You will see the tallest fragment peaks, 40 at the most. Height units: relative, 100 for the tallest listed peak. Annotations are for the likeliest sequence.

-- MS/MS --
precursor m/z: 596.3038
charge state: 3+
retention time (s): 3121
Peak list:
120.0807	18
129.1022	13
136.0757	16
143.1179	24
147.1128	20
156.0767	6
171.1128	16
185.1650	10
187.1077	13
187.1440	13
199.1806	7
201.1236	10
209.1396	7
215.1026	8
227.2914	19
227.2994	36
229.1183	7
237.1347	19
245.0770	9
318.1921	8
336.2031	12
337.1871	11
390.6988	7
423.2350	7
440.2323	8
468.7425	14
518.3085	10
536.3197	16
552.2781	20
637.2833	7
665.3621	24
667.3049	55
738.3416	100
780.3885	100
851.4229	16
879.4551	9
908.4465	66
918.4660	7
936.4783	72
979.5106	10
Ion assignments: y6 738.3416, b7 780.3885, b9 936.4783, y8 908.4465, y5 667.3049, b6 665.3621, int GL-28 143.1179, y4 552.2781, y1 147.1128, b2 237.1347, int GL 171.1128, b5 536.3197, y7 851.4229, b9(2+) 468.7425, int VS 187.1077, y1-18 129.1022, b3 336.2031, y2 337.1871, int SL 201.1236, b5-18 518.3085, int ED 245.0770, b8 879.4551, b8(2+) 440.2323, int DV 215.1026, b3-18 318.1921, b7(2+) 390.6988, b4 423.2350, b9-18 918.4660, a2 209.1396
Top candidate: HVVSLEDVGLADSQW[Trp->Kynurenin]K
Reliability: highly likely
Modified residues: oxidation to kynurenine on W15; Mass error: -0.1 ppm; Matched intensity: 82%; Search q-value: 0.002; Measured neutral mass: 1785.890 Da; Stretches of unproven order: H1-V2, S13-Q14

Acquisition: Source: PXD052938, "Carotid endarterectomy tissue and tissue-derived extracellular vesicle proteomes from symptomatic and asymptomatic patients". The biological source of the sample is Homo sapiens. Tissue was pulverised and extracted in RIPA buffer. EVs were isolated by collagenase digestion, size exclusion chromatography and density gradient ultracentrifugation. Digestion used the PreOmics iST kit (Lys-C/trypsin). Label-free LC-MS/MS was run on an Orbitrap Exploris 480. Peptides were produced with trypsin as the protease. The measurements used Orbitrap Exploris 480 as the mass spectrometer and HCD for fragmentation.